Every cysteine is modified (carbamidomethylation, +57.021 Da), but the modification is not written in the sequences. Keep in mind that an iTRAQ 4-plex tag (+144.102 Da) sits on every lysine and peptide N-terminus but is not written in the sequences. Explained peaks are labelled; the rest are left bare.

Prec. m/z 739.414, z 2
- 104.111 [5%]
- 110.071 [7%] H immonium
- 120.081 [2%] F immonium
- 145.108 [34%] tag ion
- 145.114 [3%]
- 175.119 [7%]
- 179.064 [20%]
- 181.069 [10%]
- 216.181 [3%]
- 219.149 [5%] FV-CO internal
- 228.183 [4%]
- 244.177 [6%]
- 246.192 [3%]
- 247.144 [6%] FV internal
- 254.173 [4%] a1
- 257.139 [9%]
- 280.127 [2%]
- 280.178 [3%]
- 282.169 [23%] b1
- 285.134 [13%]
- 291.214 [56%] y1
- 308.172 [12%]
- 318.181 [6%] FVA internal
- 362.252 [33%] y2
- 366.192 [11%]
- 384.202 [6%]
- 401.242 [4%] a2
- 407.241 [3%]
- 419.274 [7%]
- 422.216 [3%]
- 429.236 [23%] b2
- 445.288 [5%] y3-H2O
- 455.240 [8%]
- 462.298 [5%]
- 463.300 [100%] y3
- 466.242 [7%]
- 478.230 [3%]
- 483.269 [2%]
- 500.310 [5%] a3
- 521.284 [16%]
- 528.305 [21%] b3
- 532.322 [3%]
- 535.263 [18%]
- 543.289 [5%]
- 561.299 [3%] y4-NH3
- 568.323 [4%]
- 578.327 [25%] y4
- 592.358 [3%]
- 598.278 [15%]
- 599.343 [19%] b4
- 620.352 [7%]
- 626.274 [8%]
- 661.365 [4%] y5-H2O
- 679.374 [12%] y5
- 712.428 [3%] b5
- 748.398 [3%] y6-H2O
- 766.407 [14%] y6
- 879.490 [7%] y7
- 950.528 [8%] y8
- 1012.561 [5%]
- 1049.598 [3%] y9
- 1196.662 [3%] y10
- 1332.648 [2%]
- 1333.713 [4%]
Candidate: HFVALSTN[+0.9840]TAK (99%)
Modified residues: deamidation on N8; Elemental formula: C61[13C]6H108N16[15N]2O19; Explained intensity: 64%; Backbone bonds with an ion: 10 of 10; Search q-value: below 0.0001

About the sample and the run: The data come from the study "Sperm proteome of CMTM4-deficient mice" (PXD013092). Taxon: Mus musculus. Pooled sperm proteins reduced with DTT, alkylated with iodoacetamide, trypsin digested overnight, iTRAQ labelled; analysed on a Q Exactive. The sample: material: sperm; itraq mix: Cmtm4 knockout and wild type. Proteolysis: trypsin. MS instrument: Q Exactive.